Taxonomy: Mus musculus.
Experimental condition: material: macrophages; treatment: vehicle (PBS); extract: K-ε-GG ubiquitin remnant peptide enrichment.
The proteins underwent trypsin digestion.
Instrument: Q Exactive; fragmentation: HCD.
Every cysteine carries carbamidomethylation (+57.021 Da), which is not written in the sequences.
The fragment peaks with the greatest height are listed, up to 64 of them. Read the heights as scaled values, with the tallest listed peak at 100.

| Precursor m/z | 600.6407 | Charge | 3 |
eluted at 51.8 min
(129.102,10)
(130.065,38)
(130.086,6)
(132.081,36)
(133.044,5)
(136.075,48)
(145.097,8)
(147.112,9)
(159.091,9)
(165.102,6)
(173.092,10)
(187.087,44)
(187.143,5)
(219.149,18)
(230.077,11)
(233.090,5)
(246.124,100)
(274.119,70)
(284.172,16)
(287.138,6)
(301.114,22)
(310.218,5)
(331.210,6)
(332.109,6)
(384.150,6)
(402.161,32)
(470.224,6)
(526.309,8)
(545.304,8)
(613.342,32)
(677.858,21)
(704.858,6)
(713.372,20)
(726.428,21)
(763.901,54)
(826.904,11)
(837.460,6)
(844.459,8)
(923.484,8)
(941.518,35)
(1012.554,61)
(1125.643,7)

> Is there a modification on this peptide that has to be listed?
Yes, the peptide bears a diglycine remnant of ubiquitin on K13.

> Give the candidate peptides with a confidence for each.
SWTANDIASQISK[GG]HK, almost certain

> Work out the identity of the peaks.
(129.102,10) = y1-H2O
(130.065,38) = ?
(130.086,6) = y1-NH3
(132.081,36) = ?
(133.044,5) = ?
(136.075,48) = ?
(145.097,8) = internal TA-CO
(147.112,9) = y1
(159.091,9) = imm. W
(165.102,6) = ?
(173.092,10) = internal TA
(187.087,44) = ?
(187.143,5) = ?
(219.149,18) = ?
(230.077,11) = internal ND
(233.090,5) = ?
(246.124,100) = a2
(274.119,70) = b2
(284.172,16) = y2
(287.138,6) = ?
(301.114,22) = internal AND
(310.218,5) = ?
(331.210,6) = ?
(332.109,6) = ?
(384.150,6) = ?
(402.161,32) = internal TAND
(470.224,6) = ?
(526.309,8) = y3
(545.304,8) = ?
(613.342,32) = y4
(677.858,21) = y11++
(704.858,6) = y12-NH3++
(713.372,20) = y12++
(726.428,21) = y5
(763.901,54) = y13++
(826.904,11) = ?
(837.460,6) = y6-NH3
(844.459,8) = ?
(923.484,8) = ?
(941.518,35) = y7
(1012.554,61) = y8
(1125.643,7) = y9